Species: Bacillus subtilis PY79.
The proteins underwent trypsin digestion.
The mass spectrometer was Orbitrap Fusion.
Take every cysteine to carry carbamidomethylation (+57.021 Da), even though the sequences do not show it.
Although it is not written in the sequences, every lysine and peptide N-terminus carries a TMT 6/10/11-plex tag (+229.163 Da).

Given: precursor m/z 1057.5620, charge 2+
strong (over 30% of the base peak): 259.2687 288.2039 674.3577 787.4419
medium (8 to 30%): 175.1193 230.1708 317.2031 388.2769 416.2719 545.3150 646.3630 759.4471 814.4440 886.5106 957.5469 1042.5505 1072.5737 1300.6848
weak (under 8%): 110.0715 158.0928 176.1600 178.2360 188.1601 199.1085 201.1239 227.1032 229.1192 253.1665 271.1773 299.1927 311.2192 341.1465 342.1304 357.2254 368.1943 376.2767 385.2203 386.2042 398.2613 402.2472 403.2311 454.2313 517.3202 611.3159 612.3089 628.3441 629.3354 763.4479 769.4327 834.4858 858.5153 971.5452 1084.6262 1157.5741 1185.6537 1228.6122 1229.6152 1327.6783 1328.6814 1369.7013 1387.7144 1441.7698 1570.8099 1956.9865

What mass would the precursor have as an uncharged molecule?
2113.109 Da, found by subtracting 1.00728 from the m/z and multiplying the difference by 2.

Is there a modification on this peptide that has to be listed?
No reportable modification.

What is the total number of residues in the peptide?
17 amino acid residues.

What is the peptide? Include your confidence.
SVEELVADLDSVPENIR
ID confidence: confident
Runners-up: none

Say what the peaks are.
- y1+, 175.1193
- y2+, 288.2039
- y3+, 402.2472
- y5+, 628.3441
- y7+, 814.4440
- y9+, 1042.5505
- y10+, 1157.5741
- y11+, 1228.6122
- y12+, 1327.6783
- b1+, 317.2031
- b2+, 416.2719
- b3+, 545.3150
- b4+, 674.3577
- b5+, 787.4419
- b6+, 886.5106
- b7+, 957.5469
- b8+, 1072.5737
- b9+, 1185.6537
- b10+, 1300.6848
- b11+, 1387.7144
- y1-NH3+, 158.0928
- y2-NH3+, 271.1773
- y3-NH3+, 385.2203
- y5-NH3+, 611.3159
- b2-H2O+, 398.2613
- b5-H2O+, 769.4327
- b11-H2O+, 1369.7013
- a2+, 388.2769
- a3+, 517.3202
- a4+, 646.3630
- a5+, 759.4471
- a6+, 858.5153
- int. PE-CO, 199.1085
- int. VE-CO, 201.1239
- int. PE, 227.1032
- int. VE, 229.1192
- int. PEN, 341.1465
- int. PENI, 454.2313
- cleaved tag, 230.1708
- y11+ M+1, 1229.6152
- y12+ M+1, 1328.6814

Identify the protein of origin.
Superoxide dismutase [Mn] (sodA, P54375), residues 53 to 69.